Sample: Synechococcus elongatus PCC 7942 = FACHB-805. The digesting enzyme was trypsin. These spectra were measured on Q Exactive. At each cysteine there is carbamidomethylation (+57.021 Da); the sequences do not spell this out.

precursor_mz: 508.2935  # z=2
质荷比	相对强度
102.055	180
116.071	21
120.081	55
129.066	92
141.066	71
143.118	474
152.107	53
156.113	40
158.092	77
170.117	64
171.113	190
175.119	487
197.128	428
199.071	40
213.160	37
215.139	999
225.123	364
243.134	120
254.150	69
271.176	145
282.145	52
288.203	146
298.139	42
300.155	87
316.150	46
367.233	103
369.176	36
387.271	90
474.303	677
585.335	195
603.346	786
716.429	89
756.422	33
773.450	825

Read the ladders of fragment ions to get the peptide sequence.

The precursor at m/z 508.2935, charge 2+, has a neutral mass of 1014.572 Da.

y ions read from the C-terminal end; the starting point is water plus a proton (19.018):
y1 175.119: +156.101 = R
y2 288.203: +113.084 = L/I
y3 387.271: +99.068 = V
y4 474.303: +87.032 = S
y5 603.346: +129.043 = E
y6 716.429: +113.083 = L/I
y7 773.450: +57.021 = G
MH+ exceeds the last y ion by 242.13, corresponding to a gap (could be E + L/I, or K + N, in either order)

b fragments, read from the N-terminus, starting with one proton (1.007):
b2 243.134: +242.127 = a gap (could be E + L/I, or K + N, in either order)
b3 300.155: +57.021 = G

Together the steps give <242.127>GLESVLR, with each open stretch written as its mass. Any L could be I.

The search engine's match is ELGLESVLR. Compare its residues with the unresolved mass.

242.127: EL, 242.127 by calculation
The peptide's calculated mass is 1014.571 Da.

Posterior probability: 0.99
Identified fragments: 175.119: y1, 288.203: y2, 387.271: y3, 474.303: y4, 603.346: y5, 716.429: y6, 773.450: y7, 243.134: b2, 300.155: b3, 158.092: y1-NH3, 271.176: y2-NH3, 585.335: y5-H2O, 756.422: y7-NH3, 225.123: b2-H2O, 282.145: b3-H2O, 102.055: a1, 215.139: a2, 143.118: LG-CO internal, 171.113: LG internal, 213.160: VL internal, 298.139: ESV-H2O internal, 316.150: ESV internal